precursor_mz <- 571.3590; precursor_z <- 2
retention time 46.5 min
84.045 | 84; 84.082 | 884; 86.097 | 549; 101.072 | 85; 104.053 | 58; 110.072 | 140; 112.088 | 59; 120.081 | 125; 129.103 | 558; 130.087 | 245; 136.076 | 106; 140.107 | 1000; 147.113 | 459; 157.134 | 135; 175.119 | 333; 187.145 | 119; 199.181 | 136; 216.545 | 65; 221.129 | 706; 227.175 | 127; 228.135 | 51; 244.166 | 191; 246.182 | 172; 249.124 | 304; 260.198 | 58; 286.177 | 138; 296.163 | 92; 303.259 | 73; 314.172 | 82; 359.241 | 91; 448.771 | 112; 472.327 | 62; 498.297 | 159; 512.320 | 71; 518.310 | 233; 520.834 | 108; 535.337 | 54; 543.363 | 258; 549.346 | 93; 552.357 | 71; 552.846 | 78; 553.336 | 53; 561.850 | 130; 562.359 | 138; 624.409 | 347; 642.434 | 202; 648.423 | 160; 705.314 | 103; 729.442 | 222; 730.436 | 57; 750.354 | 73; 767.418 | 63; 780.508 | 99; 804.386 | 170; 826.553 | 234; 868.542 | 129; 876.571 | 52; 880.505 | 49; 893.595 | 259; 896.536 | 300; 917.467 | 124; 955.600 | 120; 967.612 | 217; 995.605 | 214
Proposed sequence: TFLRPPK[+56.0262]VK
Match probability: 85%
Mods: propionylation on K7
Monoisotopic mass: 1140.7019 Da
Error: +1.3 ppm
Intensity explained: 53%
Bond coverage: 6 of 8
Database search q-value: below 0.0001
Protein: DnaJ homolog subfamily C member 8 (DNAJC8, O75937)
Position in protein: 240-248
Taxon: Homo sapiens
Observed mass: 1140.703 Da
What each peak is: y1+ at 147.11 | y2+ at 246.18 | y5+ at 624.41 | y6+ at 780.51 | y7+ at 893.60 | y8++ at 520.83 | b2+ at 249.12 | b4+ at 518.31 | b7+ at 896.54 | b7++ at 448.77 | b8+ at 995.61 | y1-H2O+ at 129.10 | y1-NH3+ at 130.09 | y7-NH3+ at 876.57 | y8-NH3++ at 512.32 | a2+ at 221.13 | a7+ at 868.54 | a8+ at 967.61 | precursor-H2O++ at 562.36 | internal RPPK[+56.0262] at 535.34 | imm(K-NH3) at 84.08 | imm(L/I) at 86.10 | imm(R-NH3) at 112.09 | imm(F) at 120.08

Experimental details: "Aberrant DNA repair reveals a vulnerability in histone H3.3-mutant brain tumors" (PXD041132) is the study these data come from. Taxonomy: Homo sapiens. The sample: strain: U2OS; material: cells (histone gel bands from total extract). Proteolysis was carried out with trypsin. Instrument = Q Exactive HF; fragmentation = HCD.